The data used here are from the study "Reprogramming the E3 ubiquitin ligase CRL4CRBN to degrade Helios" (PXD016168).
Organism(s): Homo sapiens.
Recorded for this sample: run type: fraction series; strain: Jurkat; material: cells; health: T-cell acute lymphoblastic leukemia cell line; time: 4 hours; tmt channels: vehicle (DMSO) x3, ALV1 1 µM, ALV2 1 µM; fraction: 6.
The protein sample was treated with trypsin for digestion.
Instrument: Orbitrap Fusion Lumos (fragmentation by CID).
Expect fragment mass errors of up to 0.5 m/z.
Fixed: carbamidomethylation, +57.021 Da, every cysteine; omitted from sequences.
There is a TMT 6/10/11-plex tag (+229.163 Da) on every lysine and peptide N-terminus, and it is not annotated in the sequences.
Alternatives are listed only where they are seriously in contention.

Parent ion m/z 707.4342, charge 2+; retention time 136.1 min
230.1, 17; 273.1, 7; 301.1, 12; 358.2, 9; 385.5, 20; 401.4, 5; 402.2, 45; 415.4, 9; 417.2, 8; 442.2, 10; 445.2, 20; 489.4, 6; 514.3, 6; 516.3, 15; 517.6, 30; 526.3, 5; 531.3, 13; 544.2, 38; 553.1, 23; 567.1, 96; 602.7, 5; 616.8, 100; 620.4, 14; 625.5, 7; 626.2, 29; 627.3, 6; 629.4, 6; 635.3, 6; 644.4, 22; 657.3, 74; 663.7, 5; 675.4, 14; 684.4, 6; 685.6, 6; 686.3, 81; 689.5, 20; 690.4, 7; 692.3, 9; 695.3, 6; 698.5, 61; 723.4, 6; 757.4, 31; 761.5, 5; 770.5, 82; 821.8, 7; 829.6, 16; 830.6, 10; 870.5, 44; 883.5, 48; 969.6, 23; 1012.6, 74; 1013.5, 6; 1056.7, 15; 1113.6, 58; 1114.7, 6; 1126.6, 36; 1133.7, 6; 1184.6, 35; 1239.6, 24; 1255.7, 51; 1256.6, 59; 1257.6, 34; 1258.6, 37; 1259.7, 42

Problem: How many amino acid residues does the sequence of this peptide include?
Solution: 11 residues long.

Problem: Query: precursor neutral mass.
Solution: Neutral mass: 1412.854 Da; formula: (m/z − 1.00728) × 2.

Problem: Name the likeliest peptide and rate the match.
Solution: AGSVILLENLR
Confidence: 99%

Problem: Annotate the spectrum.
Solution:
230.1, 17 ?; 273.1, 7 a1; 301.1, 12 b1; 358.2, 9 b2; 385.5, 20 ?; 401.4, 5 ?; 402.2, 45 y3; 415.4, 9 ?; 417.2, 8 a3; 442.2, 10 ?; 445.2, 20 b3; 489.4, 6 ?; 514.3, 6 y4-17; 516.3, 15 a4; 517.6, 30 ?; 526.3, 5 b4-18; 531.3, 13 y4; 544.2, 38 b4; 553.1, 23 ?; 567.1, 96 ?; 602.7, 5 ?; 616.8, 100 ?; 620.4, 14 ?; 625.5, 7 ?; 626.2, 29 y5-18; 627.3, 6 ?; 629.4, 6 a5; 635.3, 6 ?; 644.4, 22 y5; 657.3, 74 b5; 663.7, 5 ?; 675.4, 14 ?; 684.4, 6 ?; 685.6, 6 ?; 686.3, 81 ?; 689.5, 20 ?; 690.4, 7 ?; 692.3, 9 ?; 695.3, 6 ?; 698.5, 61 parent-18^2+; 723.4, 6 ?; 757.4, 31 y6; 761.5, 5 ?; 770.5, 82 b6; 821.8, 7 ?; 829.6, 16 ?; 830.6, 10 ?; 870.5, 44 y7; 883.5, 48 b7; 969.6, 23 y8; 1012.6, 74 b8; 1013.5, 6 b8 M+1; 1056.7, 15 y9; 1113.6, 58 y10; 1114.7, 6 y10 M+1; 1126.6, 36 b9; 1133.7, 6 ?; 1184.6, 35 ?; 1239.6, 24 b10; 1255.7, 51 ?; 1256.6, 59 ?; 1257.6, 34 ?; 1258.6, 37 ?; 1259.7, 42 ?

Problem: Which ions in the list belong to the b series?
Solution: b1, b2, b3, b4, b5, b6, b7, b8, b9 and b10.

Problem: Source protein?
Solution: Phosphoglycerate kinase 1 (PGK1, P00558), residues 113 to 123.

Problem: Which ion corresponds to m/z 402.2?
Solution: m/z 402.2 is due to y3, that is, the last 3 residues (NLR), charge 1+.